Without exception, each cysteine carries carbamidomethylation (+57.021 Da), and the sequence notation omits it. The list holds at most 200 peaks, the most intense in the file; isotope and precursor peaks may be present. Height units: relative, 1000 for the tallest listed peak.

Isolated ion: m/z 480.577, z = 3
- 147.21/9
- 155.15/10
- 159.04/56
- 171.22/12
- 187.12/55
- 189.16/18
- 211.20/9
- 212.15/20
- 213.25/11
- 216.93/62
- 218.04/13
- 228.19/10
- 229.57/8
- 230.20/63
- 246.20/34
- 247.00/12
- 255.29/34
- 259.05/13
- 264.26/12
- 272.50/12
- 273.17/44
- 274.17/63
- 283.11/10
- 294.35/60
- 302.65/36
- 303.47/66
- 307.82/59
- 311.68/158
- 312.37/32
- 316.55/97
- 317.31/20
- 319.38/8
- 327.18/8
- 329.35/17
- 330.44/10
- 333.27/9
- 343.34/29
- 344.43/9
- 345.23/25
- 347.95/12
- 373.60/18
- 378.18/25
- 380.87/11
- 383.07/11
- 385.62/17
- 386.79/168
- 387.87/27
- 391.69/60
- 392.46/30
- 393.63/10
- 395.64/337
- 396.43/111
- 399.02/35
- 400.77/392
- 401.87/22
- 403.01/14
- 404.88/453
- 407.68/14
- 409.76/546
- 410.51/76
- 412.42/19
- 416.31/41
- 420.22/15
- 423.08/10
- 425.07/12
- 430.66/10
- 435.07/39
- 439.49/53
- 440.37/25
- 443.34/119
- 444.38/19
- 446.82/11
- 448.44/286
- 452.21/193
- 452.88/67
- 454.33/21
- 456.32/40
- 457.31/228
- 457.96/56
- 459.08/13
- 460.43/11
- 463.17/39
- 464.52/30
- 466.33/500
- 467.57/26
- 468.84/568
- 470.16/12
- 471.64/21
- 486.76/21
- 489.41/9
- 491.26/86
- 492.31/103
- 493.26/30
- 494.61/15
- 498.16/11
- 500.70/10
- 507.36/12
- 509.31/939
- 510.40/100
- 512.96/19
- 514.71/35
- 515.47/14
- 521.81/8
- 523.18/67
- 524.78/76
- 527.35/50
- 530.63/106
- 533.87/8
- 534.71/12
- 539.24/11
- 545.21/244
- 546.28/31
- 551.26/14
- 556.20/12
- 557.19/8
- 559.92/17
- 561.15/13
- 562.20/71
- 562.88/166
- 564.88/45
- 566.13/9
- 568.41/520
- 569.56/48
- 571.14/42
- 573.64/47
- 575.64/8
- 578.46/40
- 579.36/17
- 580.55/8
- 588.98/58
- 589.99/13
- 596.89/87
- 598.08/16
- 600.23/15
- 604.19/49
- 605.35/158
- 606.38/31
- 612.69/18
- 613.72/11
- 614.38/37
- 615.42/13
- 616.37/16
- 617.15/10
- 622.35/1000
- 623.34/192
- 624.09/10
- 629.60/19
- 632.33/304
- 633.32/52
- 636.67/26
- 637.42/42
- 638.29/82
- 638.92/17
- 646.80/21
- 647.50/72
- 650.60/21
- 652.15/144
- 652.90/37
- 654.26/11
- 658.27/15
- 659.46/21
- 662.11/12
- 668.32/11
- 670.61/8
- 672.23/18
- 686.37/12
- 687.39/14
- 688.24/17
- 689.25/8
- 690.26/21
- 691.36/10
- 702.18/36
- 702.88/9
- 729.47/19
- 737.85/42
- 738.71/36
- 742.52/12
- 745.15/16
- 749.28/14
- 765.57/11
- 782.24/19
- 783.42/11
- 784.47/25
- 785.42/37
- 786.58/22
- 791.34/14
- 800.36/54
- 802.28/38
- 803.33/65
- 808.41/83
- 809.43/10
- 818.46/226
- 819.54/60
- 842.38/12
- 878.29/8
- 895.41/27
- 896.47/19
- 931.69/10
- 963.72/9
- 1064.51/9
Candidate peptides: {"TKDAESWLNTFK": "confident"}
Modified residues: none
Monoisotopic mass: 1438.7092 Da
Share of listed intensity explained: 52%
Bonds covered: 7 of 11
Precursor neutral mass: 1438.709 Da
Interpreted peaks: imm(W) (159.04), b2 (230.20), y5++ (311.68), b6++ (316.55), b3 (345.23), b7-H2O++ (400.77), y6++ (404.88), b7++ (409.76), b4 (416.31), y7++ (448.44), b8-H2O++ (457.31), b8++ (466.33), y4-H2O (491.26), y4-NH3 (492.31), y4-NH3 iso1 (493.26), y4 (509.31), y4 iso1 (510.40), b5 (545.21), b5 iso1 (546.28), y10-H2O++ (596.89), y5-NH3 (605.35), y5-NH3 iso1 (606.38), y5 (622.35), y5 iso1 (623.34), b6 (632.33), b6 iso1 (633.32), b11-H2O++ (638.29), y6 (808.41), y6 iso1 (809.43), b7 (818.46), b7 iso1 (819.54), y7 (895.41), y7 iso1 (896.47)

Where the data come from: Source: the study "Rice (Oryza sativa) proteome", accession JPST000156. organism=Oryza sativa. Digestion of the proteins employed trypsin. The instrument was LTQ Orbitrap. Fragment m/z values are accurate only to about 0.5.